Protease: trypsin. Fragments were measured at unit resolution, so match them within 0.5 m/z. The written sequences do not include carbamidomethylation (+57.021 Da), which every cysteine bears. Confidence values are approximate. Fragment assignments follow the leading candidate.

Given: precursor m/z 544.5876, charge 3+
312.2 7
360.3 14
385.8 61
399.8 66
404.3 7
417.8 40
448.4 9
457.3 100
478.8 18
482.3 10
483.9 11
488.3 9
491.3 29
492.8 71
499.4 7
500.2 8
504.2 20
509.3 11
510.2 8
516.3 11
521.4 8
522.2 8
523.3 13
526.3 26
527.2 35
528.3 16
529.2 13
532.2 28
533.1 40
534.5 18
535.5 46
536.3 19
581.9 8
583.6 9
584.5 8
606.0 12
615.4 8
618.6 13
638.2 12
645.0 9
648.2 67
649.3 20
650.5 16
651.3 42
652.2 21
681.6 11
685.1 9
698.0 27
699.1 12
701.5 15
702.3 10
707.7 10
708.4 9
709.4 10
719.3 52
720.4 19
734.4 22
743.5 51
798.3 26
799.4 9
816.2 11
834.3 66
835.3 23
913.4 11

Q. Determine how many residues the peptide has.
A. The peptide is 13 residues long.

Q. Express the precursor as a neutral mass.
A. Result 1630.741 Da; calc: (m/z − 1.00728) × 3.

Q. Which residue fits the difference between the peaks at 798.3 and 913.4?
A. The separation is 115.1, consistent with aspartate (D) at residue mass 115.0.

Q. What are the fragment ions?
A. 360.3 (y6^2) | 399.8 (b6^2) | 404.3 (y3) | 417.8 (y7^2) | 457.3 (b7^2) | 491.3 (y8^2) | 492.8 (b8^2) | 504.2 (b4) | 533.1 (y4) | 648.2 (y5) | 649.3 (y5 iso1) | 651.3 (b5) | 652.2 (b5 iso1) | 707.7 (b11^2) | 719.3 (y6) | 720.4 (y6 iso1) | 743.5 (b12^2) | 798.3 (b6) | 799.4 (b6 iso1) | 834.3 (y7) | 835.3 (y7 iso1) | 913.4 (b7)

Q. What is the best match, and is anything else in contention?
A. {"FRAEFFDADEWAK": "99%"}

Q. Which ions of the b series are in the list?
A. b4, b5, b6, b7, b8, b11 and b12.

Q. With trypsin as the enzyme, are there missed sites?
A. 1 left uncut: after R2.

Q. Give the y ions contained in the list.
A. y3, y4, y5, y6, y7 and y8.

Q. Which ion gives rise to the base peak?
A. Identity of m/z 457.3: b7^2 - the first 7 residues (FRAEFFD), charge 2+.